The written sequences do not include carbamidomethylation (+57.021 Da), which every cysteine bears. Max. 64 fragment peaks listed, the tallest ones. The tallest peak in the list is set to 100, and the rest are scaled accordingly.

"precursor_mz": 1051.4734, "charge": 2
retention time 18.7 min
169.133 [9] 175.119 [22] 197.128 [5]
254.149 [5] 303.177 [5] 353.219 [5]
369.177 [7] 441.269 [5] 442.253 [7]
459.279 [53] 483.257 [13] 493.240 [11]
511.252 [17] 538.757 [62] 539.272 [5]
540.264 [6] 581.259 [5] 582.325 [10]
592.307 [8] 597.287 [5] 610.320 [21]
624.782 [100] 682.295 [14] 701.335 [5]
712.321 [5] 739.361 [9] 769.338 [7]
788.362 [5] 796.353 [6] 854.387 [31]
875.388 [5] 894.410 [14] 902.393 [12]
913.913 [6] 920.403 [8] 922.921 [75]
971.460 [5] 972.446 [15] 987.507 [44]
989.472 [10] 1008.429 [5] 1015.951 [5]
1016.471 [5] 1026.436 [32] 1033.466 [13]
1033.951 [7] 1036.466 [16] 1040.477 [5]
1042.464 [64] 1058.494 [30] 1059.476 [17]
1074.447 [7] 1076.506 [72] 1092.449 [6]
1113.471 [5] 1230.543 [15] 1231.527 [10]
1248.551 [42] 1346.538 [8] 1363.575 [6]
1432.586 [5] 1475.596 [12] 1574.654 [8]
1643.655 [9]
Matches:
1) AGEGPVVEDGDSPSSGSDQRR: very high
Modifications: none | Chemical formula: C82H132N28O37 | Explained intensity: 84% | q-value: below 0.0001 | Organism: Pisum sativum | Precursor neutral mass: 2100.932 Da | Order not shown by the fragments: G2-E3, P5-V6, G10-D11, P13-D18, Q19-R20
Fragment assignments:
169.133 [9](internal PV-CO) 175.119 [22](y1+) 197.128 [5](internal PV)
254.149 [5](internal GPV) 303.177 [5](none) 353.219 [5](internal GPVV)
369.177 [7](none) 441.269 [5](y3-H2O+) 442.253 [7](y3-NH3+)
459.279 [53](y3+) 483.257 [13](a6+) 493.240 [11](b6-H2O+)
511.252 [17](b6+) 538.757 [62](y10++) 539.272 [5](none)
540.264 [6](internal PVVED) 581.259 [5](none) 582.325 [10](a7+)
592.307 [8](b7-H2O+) 597.287 [5](internal PVVEDG) 610.320 [21](b7+)
624.782 [100](y12++) 682.295 [14](y13++) 701.335 [5](y6-NH3+)
712.321 [5](none) 739.361 [9](b8+) 769.338 [7](none)
788.362 [5](y7-NH3+) 796.353 [6](y15++) 854.387 [31](b9+)
875.388 [5](y8-NH3+) 894.410 [14](y17++) 902.393 [12](none)
913.913 [6](y18-H2O++) 920.403 [8](none) 922.921 [75](y18++)
971.460 [5](y9-H2O+) 972.446 [15](y9-NH3+) 987.507 [44](none)
989.472 [10](y9+) 1008.429 [5](b11-H2O+) 1015.951 [5](y20++)
1016.471 [5](none) 1026.436 [32](b11+) 1033.466 [13](none)
1033.951 [7](none) 1036.466 [16](none) 1040.477 [5](none)
1042.464 [64](p-H2O++) 1058.494 [30](y10-H2O+) 1059.476 [17](y10-NH3+)
1074.447 [7](none) 1076.506 [72](y10+) 1092.449 [6](none)
1113.471 [5](b12+) 1230.543 [15](y12-H2O+) 1231.527 [10](y12-NH3+)
1248.551 [42](y12+) 1346.538 [8](none) 1363.575 [6](y13+)
1432.586 [5](none) 1475.596 [12](y14-NH3+) 1574.654 [8](y15-NH3+)
1643.655 [9](b18+)

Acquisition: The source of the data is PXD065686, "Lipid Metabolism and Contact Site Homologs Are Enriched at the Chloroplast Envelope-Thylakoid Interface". Organism: Lathyrus oleraceus. Sample details: material: chloroplast membrane fraction; extract: sucrose gradient membrane fraction, in-gel tryptic digest. Proteolysis: trypsin. The data come from Orbitrap Eclipse.